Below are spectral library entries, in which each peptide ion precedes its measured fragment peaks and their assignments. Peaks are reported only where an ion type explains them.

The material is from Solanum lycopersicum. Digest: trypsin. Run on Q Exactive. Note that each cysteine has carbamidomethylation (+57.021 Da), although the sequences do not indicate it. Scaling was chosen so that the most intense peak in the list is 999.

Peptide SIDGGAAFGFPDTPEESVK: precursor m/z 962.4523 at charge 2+
120.081|64 imm F / 129.102|45 y1-H2O / 147.112|65 y1
173.128|217 a2 / 201.123|59 b2 / 230.077|77 DGG internal
301.115|146 DGGA internal / 314.133|45 PDT internal / 356.144|54 PEE internal
412.185|55 b5-H2O / 483.220|196 b6-H2O / 554.256|60 b7-H2O
688.352|405 y6 / 776.363|54 b9 / 789.404|271 y7
983.458|78 y9-H2O / 1001.478|999 y9 / 1148.539|87 y10
1205.569|473 y11 / 1352.656|315 y12 / 1423.682|167 y13
Certainty: 99%